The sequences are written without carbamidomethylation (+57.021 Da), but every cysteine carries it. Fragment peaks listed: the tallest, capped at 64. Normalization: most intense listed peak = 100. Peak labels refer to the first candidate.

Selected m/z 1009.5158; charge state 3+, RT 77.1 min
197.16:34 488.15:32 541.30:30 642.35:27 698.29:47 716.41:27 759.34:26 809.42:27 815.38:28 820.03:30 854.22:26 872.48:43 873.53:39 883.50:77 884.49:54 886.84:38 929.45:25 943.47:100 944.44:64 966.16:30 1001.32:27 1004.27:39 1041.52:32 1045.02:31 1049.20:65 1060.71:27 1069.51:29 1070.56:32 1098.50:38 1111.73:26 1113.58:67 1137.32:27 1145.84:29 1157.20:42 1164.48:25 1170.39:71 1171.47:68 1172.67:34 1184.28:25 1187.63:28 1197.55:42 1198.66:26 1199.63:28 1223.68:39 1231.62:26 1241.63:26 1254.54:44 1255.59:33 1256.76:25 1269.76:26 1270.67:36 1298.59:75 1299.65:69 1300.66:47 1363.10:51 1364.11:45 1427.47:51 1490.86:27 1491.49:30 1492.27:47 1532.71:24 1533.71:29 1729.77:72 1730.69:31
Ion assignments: nothing assigned
Peptide: no confident match

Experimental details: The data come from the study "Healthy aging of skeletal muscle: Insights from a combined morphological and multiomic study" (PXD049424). This one is from Homo sapiens. Recorded for this sample: material: skeletal muscle biopsy; clinical group: healthy (no neuromuscular disorder); extract: whole tissue protein lysate, tryptic digest. Proteolytic enzyme: trypsin. Spectra were acquired by HCD fragmentation; the instrument was Orbitrap Fusion Lumos. Fragment masses are of low resolution, good to about 0.5 m/z.